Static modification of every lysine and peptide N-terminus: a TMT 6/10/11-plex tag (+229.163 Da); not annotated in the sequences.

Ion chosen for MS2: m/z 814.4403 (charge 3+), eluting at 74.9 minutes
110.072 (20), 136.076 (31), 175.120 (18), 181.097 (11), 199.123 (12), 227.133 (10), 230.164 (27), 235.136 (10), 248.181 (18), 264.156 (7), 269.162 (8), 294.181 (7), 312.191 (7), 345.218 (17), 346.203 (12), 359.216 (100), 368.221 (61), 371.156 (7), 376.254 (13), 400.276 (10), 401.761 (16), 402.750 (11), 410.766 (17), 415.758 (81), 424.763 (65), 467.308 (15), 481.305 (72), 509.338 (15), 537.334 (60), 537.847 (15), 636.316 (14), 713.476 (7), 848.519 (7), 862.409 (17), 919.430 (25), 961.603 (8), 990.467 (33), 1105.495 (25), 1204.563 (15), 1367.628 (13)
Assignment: IGHPTLLLYVDAGPETMTQR 99%
Chemical formula: C106[13C]4H178N27[15N]O32S
Calculated mass: 2440.2987 Da
Measured neutral mass: 2440.299 Da
Residues the ladder does not order: I1-G2, P4-T5, P14-E15, T16-Q19
Peak labels: 110.072 [immonium H], 136.076 [immonium Y], 175.120 [y1+], 294.181 [int(PTL-H2O)], 312.191 [int(PTL)], 359.216 [b5-H2O++], 368.221 [b5++], 400.276 [b2+], 415.758 [b6-H2O++], 424.763 [b6++], 481.305 [b7++], 509.338 [a3+], 537.334 [b3+], 537.847 [b8++], 636.316 [y5+], 848.519 [b6+], 862.409 [y7+], 919.430 [y8+], 961.603 [b7+], 990.467 [y9+], 1105.495 [y10+], 1204.563 [y11+], 1367.628 [y12+]

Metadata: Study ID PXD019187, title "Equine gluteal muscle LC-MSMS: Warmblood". Material from Equus caballus was analysed. Experimental condition: strain: Warmblood; material: gluteus medius muscle; mixed groups: myofibrillar myopathy and control horses in one TMT10 set; extract: RIPA buffer protein extract, tryptic peptides. The protein sample was treated with trypsin for digestion. Which instrument? Q Exactive HF.